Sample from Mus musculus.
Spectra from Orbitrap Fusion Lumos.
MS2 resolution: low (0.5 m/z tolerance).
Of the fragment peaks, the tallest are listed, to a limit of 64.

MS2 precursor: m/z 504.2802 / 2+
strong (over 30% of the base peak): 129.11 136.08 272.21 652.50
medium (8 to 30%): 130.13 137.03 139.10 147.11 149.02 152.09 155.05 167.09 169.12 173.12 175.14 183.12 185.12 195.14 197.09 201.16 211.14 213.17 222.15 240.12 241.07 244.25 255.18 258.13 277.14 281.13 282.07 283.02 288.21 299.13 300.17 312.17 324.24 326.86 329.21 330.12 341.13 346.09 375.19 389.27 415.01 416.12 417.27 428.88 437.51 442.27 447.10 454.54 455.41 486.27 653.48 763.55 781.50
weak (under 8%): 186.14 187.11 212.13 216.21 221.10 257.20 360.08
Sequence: KEPLIIS[+79.9663]K (0.50); else KEPLILS[+79.9663]K (0.50)
Leucine and isoleucine cannot be told apart here.
Neutral mass: 1006.546 Da
Fragment annotation for the first candidate:
129.11: y1-18
147.11: y1
216.21: y2-98
240.12: b2-18
258.13: b2
329.21: y3-98
442.27: y4-98
455.41: precursor-98^2+
652.50: y6-98
763.55: b7-98
781.50: y7-98